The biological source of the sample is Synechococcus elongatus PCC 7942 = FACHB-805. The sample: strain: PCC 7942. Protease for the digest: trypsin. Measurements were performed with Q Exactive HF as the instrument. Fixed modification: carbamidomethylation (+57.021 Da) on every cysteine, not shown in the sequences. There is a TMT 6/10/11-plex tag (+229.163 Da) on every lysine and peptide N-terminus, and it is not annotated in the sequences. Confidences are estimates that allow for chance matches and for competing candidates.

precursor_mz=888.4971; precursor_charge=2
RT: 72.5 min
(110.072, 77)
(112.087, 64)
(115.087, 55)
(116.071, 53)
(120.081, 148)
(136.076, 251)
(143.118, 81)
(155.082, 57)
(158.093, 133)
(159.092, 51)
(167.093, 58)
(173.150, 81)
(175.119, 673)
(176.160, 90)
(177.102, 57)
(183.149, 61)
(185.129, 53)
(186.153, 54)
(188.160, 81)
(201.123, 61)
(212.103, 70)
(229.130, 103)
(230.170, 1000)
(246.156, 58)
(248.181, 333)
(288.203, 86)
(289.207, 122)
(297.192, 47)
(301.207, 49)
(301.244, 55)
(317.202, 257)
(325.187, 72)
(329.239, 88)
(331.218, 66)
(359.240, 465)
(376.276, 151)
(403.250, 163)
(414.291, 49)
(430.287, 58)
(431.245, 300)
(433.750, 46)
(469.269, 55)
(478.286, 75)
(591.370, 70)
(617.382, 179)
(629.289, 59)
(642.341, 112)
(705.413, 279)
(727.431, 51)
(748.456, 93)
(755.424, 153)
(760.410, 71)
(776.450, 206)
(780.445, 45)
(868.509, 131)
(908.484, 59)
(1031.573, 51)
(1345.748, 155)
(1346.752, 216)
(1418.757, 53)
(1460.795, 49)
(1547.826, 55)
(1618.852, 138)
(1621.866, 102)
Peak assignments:
175.12: y1 +R
246.16: y2 +A
359.24: y3 +I
908.48: y8
1345.75: y13
317.20: b1 +S
431.25: b2 +N
642.34: b5 +PGG
755.42: b6 +L
868.51: b7 +L
1031.57: b8 +Y
158.09: y1-17
229.13: y2-17
289.21: a1
403.25: a2
727.43: a6
212.10: internal PGG
325.19: internal PGGL
112.09: R-17 immonium
136.08: Y immonium
230.17: tag ion
1346.75: y13 M+1
Best candidate: SNPGGLLYASIDIAR (almost certain)
PTMs: only the fixed ones
Elemental formula: C76[13C]4H131N20[15N]O24
Theoretical neutral mass: 1774.9780 Da
Mass error: +0.9 ppm
Share of listed intensity explained: 56%
Bond coverage: 9 of 14
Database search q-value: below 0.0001
Protein: Carboxyl-terminal-processing protease (Synpcc7942_0712, Q31QC5)
Position in protein: 260-274
Protein's organism: Synechococcus elongatus
Precursor neutral mass: 1774.980 Da